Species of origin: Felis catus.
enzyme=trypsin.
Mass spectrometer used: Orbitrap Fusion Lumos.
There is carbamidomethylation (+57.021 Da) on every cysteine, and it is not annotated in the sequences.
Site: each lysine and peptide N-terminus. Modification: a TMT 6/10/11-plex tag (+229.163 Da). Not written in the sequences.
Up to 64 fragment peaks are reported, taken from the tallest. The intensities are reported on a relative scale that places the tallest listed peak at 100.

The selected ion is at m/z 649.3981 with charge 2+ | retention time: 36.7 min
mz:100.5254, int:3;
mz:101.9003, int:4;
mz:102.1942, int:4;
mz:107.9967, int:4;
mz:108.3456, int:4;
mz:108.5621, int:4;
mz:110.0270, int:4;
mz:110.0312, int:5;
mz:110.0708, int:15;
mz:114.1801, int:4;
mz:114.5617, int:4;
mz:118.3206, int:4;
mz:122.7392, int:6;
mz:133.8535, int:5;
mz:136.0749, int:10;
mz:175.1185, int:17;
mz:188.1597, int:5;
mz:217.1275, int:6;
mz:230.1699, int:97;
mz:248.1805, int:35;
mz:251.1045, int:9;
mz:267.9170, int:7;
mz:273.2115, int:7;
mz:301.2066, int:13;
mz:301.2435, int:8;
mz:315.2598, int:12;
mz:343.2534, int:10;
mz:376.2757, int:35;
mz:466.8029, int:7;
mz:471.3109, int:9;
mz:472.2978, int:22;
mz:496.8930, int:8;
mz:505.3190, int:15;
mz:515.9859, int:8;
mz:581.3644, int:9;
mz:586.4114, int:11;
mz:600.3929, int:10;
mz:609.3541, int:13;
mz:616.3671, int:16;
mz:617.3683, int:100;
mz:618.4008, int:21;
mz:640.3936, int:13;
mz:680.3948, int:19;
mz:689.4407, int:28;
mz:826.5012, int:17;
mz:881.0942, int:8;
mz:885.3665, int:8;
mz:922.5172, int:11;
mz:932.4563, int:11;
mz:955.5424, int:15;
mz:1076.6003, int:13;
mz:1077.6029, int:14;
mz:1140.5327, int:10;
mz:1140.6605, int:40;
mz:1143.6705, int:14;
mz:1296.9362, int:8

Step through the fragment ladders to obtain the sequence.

Precursor m/z 649.3981 at 2+ works out to 1296.782 Da neutral mass.

Reading the y ions from the C-terminus, with water plus a proton (19.018) as the start:
y1 376.2757: +357.2579 = K(+229.16)
y2 505.3190: +129.0433 = E
y3 618.4008: +113.0818 = L/I
y4 689.4407: +71.0399 = A
y5 826.5012: +137.0605 = H
y6 955.5424: +129.0412 = E
Remaining mass between the last y ion and MH+: 342.25 = L/I with the terminal +229.16

For the b series, read from the N-terminus and start from a proton (1.007):
b1 343.2534: +342.2461 = L/I with the terminal +229.16
b2 472.2978: +129.0444 = E
b3 609.3541: +137.0563 = H
b4 680.3948: +71.0407 = A
b6 922.5172: +242.1224 = a gap that could be E + L/I
The gap from the last b ion to the whole peptide (MH+, less water) is 357.26, which corresponds to K(+229.16)

Record: peptide LEHALEK, matched; mass 1296.781 Da, calculated. The masses do not tell L from I, so that choice is not read from the ladders.

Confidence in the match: near certain
Annotated peaks:
  376.2757 y1
  505.3190 y2
  618.4008 y3
  689.4407 y4
  826.5012 y5
  955.5424 y6
  343.2534 b1
  472.2978 b2
  609.3541 b3
  680.3948 b4
  922.5172 b6
  600.3929 y3-H2O
  315.2598 a1
  581.3644 a3
  640.3936 precursor-H2O²⁺
  110.0708 immonium H
  230.1699 whole tag